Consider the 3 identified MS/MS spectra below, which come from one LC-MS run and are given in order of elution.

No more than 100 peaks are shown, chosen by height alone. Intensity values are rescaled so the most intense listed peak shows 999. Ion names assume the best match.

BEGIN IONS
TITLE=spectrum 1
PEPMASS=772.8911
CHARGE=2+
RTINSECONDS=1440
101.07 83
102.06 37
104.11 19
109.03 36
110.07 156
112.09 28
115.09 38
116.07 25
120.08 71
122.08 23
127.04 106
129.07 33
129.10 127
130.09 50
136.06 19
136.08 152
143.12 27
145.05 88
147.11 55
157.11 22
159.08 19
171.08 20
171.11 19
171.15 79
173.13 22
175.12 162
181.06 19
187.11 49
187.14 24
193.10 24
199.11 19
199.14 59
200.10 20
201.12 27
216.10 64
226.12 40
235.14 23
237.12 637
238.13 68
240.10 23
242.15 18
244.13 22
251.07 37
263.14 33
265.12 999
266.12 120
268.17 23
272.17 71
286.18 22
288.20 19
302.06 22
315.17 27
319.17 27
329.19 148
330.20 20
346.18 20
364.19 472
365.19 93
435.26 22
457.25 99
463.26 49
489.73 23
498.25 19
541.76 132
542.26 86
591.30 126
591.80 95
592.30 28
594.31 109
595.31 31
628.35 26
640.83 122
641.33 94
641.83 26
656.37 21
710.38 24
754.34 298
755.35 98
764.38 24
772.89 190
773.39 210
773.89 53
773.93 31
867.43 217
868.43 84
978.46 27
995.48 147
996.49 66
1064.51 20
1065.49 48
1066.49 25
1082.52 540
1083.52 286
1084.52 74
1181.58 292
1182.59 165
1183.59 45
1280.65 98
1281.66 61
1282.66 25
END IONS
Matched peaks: 175.12 is y1 | 272.17 is y2 | 329.19 is y3 | 457.25 is y4 | 594.31 is y5 | 754.34 is y6 | 867.43 is y7 | 995.48 is y8 | 498.25 is y8 2+ | 1082.52 is y9 | 541.76 is y9 2+ | 1181.58 is y10 | 591.30 is y10 2+ | 1280.65 is y11 | 640.83 is y11 2+ | 265.12 is b2 | 364.19 is b3 | 463.26 is b4 | 157.11 is y1-H2O | 978.46 is y8-NH3 | 489.73 is y8-NH3 2+ | 1064.51 is y9-H2O | 1065.49 is y9-NH3 | 346.18 is b3-H2O | 237.12 is a2 | 435.26 is a4 | 772.89 is precursor 2+ | 171.15 is int. VV-CO | 187.11 is int. VS | 199.14 is int. VV | 216.10 is int. SQ | 235.14 is int. YV-CO | 242.15 is int. QI | 263.14 is int. YV | 268.17 is int. VVS-H2O | 286.18 is int. VVS | 315.17 is int. VSQ | 101.07 is Q immonium | 110.07 is H immonium | 112.09 is R-NH3 immonium | 136.08 is Y immonium | 238.13 is a2 iso1 | 266.12 is b2 iso1 | 330.20 is y3 iso1 | 365.19 is b3 iso1 | 542.26 is y9 2+ iso1 | 591.80 is y10 2+ iso1 | 592.30 is y10 2+ iso2 | 595.31 is y5 iso1 | 641.33 is y11 2+ iso1 | 641.83 is y11 2+ iso2 | 755.35 is y6 iso1 | 773.39 is precursor 2+ iso1 | 773.89 is precursor 2+ iso2 | 868.43 is y7 iso1 | 996.49 is y8 iso1 | 1066.49 is y9-NH3 iso1 | 1083.52 is y9 iso1 | 1084.52 is y9 iso2 | 1182.59 is y10 iso1 | 1183.59 is y10 iso2 | 1281.66 is y11 iso1 | 1282.66 is y11 iso2
Ranked matches:
- TYVVSQIC[+57.0215]HQGPR - 0.99
Chemical formula: C66H105N21O20S | Monoisotopic mass: 1543.7565 Da | Share of listed intensity explained: 86% | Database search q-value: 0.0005 | From protein: Trypsin inhibitor CMe (ITR1, P01086) | Species: Hordeum vulgare | Stretches of unproven order: T1-Y2

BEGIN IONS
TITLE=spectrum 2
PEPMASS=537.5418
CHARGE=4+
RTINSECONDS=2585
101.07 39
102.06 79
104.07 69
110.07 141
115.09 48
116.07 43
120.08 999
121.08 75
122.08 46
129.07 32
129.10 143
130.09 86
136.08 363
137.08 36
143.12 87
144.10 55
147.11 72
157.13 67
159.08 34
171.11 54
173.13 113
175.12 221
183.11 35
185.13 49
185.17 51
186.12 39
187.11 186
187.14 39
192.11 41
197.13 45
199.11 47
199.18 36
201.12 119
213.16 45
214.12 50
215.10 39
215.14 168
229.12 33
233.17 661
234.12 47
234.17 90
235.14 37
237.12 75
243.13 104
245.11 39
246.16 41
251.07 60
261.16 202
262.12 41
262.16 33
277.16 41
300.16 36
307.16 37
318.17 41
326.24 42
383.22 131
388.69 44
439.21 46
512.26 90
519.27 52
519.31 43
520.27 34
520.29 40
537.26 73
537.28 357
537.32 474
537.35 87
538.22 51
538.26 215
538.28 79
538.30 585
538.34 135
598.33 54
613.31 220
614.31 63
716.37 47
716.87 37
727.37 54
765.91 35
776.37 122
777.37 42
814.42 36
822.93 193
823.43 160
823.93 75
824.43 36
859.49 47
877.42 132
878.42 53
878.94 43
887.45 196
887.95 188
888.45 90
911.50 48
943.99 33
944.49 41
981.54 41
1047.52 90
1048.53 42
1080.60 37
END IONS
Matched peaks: 175.12 is y1 | 246.16 is y2 | 383.22 is y3 | 192.11 is y3 2+ | 512.26 is y4 | 613.31 is y5 | 307.16 is y5 2+ | 776.37 is y6 | 388.69 is y6 2+ | 877.42 is y7 | 439.21 is y7 2+ | 1047.52 is y9 | 716.37 is y12 2+ | 765.91 is y13 2+ | 822.93 is y14 2+ | 887.45 is y15 2+ | 943.99 is y16 2+ | 261.16 is b2 | 814.42 is y14-NH3 2+ | 878.94 is y15-NH3 2+ | 233.17 is a2 | 143.12 is int. AV-CO | 171.11 is int. AV | 173.13 is int. VT-CO | 183.11 is int. VT-H2O | 185.17 is int. VI-CO | 186.12 is int. NV-CO | 201.12 is int. VT | 213.16 is int. VI | 214.12 is int. NV | 215.14 is int. LE-CO | 243.13 is int. LE | 102.06 is E immonium | 110.07 is H immonium | 120.08 is F immonium | 136.08 is Y immonium | 121.08 is F immonium iso1 | 137.08 is Y immonium iso1 | 234.17 is a2 iso1 | 262.16 is b2 iso1 | 614.31 is y5 iso1 | 716.87 is y12 2+ iso1 | 777.37 is y6 iso1 | 823.43 is y14 2+ iso1 | 823.93 is y14 2+ iso2 | 824.43 is y14 2+ iso3 | 878.42 is y7 iso1 | 887.95 is y15 2+ iso1 | 888.45 is y15 2+ iso2 | 944.49 is y16 2+ iso1 | 1048.53 is y9 iso1
Ranked matches:
- IFLENVIRDAVTYTEHAR - 0.99
Chemical formula: C96H151N27O29 | Monoisotopic mass: 2146.1171 Da | Share of listed intensity explained: 60% | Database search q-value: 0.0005 | Stretches of unproven order: I1-F2, I7-D9, A10-V11

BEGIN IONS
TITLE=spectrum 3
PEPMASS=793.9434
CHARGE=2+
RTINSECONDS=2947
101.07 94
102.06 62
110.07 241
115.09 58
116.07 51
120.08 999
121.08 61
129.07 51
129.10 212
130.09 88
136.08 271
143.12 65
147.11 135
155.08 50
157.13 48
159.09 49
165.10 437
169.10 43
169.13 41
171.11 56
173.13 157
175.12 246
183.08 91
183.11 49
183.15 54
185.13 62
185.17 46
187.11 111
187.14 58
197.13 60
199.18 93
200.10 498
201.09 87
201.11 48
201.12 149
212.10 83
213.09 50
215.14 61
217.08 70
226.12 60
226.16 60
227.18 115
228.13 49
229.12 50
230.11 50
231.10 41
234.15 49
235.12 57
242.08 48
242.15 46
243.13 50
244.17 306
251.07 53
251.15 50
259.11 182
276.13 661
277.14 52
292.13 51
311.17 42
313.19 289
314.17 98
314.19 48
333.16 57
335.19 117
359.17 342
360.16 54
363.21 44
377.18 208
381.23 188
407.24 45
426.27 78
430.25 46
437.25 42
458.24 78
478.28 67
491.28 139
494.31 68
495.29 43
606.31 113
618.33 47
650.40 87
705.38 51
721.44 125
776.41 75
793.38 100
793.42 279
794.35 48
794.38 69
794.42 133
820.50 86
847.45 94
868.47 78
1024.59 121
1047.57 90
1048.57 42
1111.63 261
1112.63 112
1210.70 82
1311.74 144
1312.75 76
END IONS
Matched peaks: 147.11 is y1 | 244.17 is y2 | 381.23 is y3 | 494.31 is y4 | 650.40 is y6 | 721.44 is y7 | 820.50 is y8 | 1024.59 is y10 | 1111.63 is y11 | 1210.70 is y12 | 1311.74 is y13 | 276.13 is b2 | 377.18 is b3 | 129.10 is y1-H2O | 130.09 is y1-NH3 | 226.16 is y2-H2O | 363.21 is y3-H2O | 259.11 is b2-NH3 | 359.17 is b3-H2O | 360.16 is b3-NH3 | 458.24 is b4-H2O | 129.07 is int. AG | 143.12 is int. VA-CO | 169.10 is int. VS-H2O | 171.11 is int. VA | 173.13 is int. TV-CO | 183.11 is int. TV-H2O | 187.11 is int. VS | 201.12 is int. TV | 212.10 is int. QT-H2O | 228.13 is int. VAG | 230.11 is int. QT | 235.12 is int. HP | 251.15 is int. LH | 292.13 is int. SGF | 407.24 is int. GVLH | 101.07 is Q immonium | 110.07 is H immonium | 120.08 is F immonium | 121.08 is F immonium iso1 | 277.14 is b2 iso1 | 1112.63 is y11 iso1 | 1312.75 is y13 iso1
Ranked matches:
- FQTVSGFVAGVLHPK - 0.99
Chemical formula: C75H115N19O19 | Monoisotopic mass: 1585.8617 Da | Share of listed intensity explained: 54% | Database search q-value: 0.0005 | Stretches of unproven order: F1-Q2, G6-F7, G10-V11

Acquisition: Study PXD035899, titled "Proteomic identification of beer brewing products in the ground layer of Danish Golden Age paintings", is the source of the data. Palaeoproteomic analysis of the ground layer of canvas paintings from the Danish Golden Age, to identify the protein-based materials used. Samples from ten paintings were digested and measured by LC-MS/MS alongside laboratory blanks, and the data were also processed with a metabolomics workflow. Sample conditions: material: painting ground layer (canvas). The protease used was trypsin. Instrument and fragmentation method: Q Exactive HF, HCD.